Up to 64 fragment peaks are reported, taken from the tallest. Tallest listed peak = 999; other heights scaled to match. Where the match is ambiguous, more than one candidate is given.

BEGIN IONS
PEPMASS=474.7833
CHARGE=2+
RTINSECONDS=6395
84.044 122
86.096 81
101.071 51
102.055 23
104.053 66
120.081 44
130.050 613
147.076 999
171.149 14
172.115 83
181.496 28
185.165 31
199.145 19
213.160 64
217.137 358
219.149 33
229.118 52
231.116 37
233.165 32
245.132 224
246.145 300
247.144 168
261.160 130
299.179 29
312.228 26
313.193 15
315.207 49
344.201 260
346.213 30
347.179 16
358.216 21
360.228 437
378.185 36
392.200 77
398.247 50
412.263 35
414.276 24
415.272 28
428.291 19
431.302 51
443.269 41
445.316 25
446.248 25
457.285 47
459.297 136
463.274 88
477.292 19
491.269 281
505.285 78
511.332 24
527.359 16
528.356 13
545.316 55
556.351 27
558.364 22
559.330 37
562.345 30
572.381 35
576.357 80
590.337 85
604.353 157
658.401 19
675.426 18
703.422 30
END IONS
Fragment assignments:
m/z 147.076: y(1) +Q
m/z 246.145: y(2) +V
m/z 245.132: b(2) +MI
m/z 344.201: b(3) +V
m/z 491.269: b(4) +F
m/z 604.353: b(5) +L
m/z 703.422: b(6) +V
m/z 130.050: y(1)-NH3
m/z 229.118: y(2)-NH3
m/z 217.137: a(2)
m/z 463.274: a(4)
m/z 576.357: a(5)
m/z 675.426: a(6)
m/z 171.149: int. VV-CO
m/z 185.165: int. IV-CO
m/z 199.145: int. VV
m/z 213.160: int. IV
m/z 219.149: int. VF-CO
m/z 233.165: int. FL-CO
m/z 247.144: int. VF
m/z 261.160: int. FL
m/z 312.228: int. LVV
m/z 360.228: int. IVF
m/z 459.297: int. VFLV
m/z 84.044: Imm-Q-NH3
m/z 86.096: Imm-L/I
m/z 101.071: Imm-Q
m/z 104.053: Imm-M
m/z 120.081: Imm-F
Peptide: MIVFLVVQ [99%]
Modified residues: none
Calculated monoisotopic mass: 947.5514 Da
Mass error: +0.7 ppm
Share of listed intensity explained: 80%
Bond coverage: 6 of 7
Protein: Transmembrane protein (TGME49_258870, S8F787)
Position in protein: 909-916
Measured neutral mass: 947.552 Da
Order not shown by the fragments: M1-I2

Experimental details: Sampled organism(s): Toxoplasma gondii ME49. Sample details: strain: ME49; extract: in-gel tryptic digest. Proteins were cut into peptides with trypsin. The peptides were measured on Orbitrap Eclipse.